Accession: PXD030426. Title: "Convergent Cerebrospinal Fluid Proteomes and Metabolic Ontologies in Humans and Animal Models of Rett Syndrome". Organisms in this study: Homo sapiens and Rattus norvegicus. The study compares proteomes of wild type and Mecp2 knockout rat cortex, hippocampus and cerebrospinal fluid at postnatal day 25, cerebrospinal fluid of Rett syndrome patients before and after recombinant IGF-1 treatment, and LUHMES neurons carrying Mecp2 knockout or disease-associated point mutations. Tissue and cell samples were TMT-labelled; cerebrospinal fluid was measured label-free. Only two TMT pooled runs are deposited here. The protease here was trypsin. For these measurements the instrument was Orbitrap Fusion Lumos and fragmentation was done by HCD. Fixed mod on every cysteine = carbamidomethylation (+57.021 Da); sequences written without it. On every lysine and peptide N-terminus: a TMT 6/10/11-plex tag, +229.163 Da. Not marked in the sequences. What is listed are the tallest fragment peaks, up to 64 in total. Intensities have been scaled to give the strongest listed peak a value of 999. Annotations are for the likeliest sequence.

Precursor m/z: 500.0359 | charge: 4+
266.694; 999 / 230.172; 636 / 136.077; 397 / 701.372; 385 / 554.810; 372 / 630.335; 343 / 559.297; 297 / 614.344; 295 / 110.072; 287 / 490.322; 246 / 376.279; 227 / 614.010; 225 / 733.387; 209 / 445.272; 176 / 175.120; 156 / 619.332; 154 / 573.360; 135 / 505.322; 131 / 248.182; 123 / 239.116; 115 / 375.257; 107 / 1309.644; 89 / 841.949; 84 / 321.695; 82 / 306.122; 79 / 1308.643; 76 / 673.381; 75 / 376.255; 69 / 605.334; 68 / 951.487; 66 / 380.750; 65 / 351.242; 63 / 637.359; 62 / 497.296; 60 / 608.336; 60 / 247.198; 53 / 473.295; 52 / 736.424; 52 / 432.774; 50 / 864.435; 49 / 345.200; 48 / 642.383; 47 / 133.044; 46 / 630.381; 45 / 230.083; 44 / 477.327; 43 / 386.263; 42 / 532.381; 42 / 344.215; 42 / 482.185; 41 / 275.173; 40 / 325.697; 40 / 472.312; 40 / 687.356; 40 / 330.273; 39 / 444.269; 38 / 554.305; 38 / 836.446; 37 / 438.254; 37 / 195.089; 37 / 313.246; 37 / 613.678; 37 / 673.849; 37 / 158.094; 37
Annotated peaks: 136.077 -> imm(Y); 158.094 -> y(1)-NH3; 175.120 -> y(1); 230.172 -> intact tag; 266.694 -> y(2)^2; 344.215 -> b(1); 351.242 -> b(2)^2; 380.750 -> y(4)^2; 432.774 -> b(3)^2; 445.272 -> y(5)^2; 497.296 -> b(4)^2; 532.381 -> y(2); 554.810 -> b(5)^2; 619.332 -> b(6)^2; 630.381 -> y(3)-NH3; 733.387 -> b(8)^2
Peptide: NKYEDEIN[Deamidated]KR
Assignment confidence: 0.99
Modifications: deamidation on N8 | Calculated monoisotopic mass: 1996.1198 Da | Precursor mass error: -2.6 ppm | Explained intensity: 43% | Residues the ladder does not order: I7-N8